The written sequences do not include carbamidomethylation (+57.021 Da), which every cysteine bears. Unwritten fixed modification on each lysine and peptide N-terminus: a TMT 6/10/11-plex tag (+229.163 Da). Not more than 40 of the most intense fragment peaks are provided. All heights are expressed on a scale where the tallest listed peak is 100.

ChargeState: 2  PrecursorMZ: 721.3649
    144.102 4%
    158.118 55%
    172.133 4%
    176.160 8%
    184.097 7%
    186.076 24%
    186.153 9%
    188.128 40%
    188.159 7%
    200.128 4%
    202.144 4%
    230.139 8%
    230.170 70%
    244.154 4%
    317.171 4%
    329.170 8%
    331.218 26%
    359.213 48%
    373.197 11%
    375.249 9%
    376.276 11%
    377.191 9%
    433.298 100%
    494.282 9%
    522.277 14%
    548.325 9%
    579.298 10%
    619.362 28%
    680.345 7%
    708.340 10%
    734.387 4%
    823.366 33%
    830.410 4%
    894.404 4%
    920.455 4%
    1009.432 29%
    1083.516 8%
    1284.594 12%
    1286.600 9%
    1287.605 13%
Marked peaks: 376.276 y1 | 433.298 y2 | 548.325 y3 | 619.362 y4 | 734.387 y5 | 920.455 y7 | 1083.516 y8 | 359.213 b1 | 522.277 b2 | 579.298 b3 | 708.340 b4 | 823.366 b5 | 894.404 b6 | 1009.432 b7 | 331.218 a1 | 494.282 a2 | 680.345 a4 | 230.170 intact tag
Interpretation: EYGEDAN[Deamidated]GK
Confidence: secure, 99%
Elemental formula: C56[13C]8H98N12[15N]2O23
Calculated mass: 1440.7138 Da
Share of listed intensity explained: 62%
Bond coverage: 8 of 8
Protein's organism: Mus musculus
Measured neutral mass: 1440.715 Da
Order not fixed by the main ion series: none

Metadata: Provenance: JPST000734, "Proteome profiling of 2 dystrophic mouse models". The origin of the sample is Mus musculus. Conditions of this sample: strain: C57BL/6 background; material: tibialis anterior muscle; health: mixed: healthy and Duchenne muscular dystrophy models; time: 80 weeks of age; multiplexed genotypes: wild type, mdx, mdx52 (3 mice each); fraction: IEF fraction 13. Proteolytic enzyme: trypsin. Instrument and fragmentation method: Q Exactive, HCD.